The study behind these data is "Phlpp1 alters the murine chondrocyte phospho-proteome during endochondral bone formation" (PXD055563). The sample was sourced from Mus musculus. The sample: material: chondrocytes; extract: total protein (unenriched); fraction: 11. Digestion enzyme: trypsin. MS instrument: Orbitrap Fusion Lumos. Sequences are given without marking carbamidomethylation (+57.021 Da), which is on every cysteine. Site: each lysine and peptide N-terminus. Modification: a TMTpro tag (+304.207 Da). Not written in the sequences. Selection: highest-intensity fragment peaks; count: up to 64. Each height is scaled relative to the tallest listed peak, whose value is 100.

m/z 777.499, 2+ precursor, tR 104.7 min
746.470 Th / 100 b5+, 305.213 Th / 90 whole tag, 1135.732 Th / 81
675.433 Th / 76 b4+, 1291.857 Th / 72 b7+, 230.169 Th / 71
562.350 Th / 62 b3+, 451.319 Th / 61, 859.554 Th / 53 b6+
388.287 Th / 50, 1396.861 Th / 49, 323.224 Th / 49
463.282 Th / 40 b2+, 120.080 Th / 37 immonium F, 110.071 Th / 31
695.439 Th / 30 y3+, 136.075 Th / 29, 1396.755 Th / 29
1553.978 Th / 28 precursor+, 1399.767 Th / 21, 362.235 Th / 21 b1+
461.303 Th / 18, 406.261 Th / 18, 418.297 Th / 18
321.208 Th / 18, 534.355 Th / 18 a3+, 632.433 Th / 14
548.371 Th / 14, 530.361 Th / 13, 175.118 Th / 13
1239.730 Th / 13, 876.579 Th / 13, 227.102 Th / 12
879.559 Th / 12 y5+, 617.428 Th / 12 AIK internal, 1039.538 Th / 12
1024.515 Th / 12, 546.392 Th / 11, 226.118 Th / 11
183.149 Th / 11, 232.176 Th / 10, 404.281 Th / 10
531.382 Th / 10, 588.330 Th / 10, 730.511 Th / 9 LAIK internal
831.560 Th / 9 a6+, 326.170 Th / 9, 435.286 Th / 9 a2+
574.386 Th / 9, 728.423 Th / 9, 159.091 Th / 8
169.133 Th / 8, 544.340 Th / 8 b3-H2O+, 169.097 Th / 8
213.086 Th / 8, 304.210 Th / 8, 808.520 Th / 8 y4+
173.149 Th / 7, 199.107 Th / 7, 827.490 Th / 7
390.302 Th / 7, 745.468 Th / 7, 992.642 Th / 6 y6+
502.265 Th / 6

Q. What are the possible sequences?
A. GTVLAIKPF
Confidence in the match: very strong, 99%
Could also be: nothing close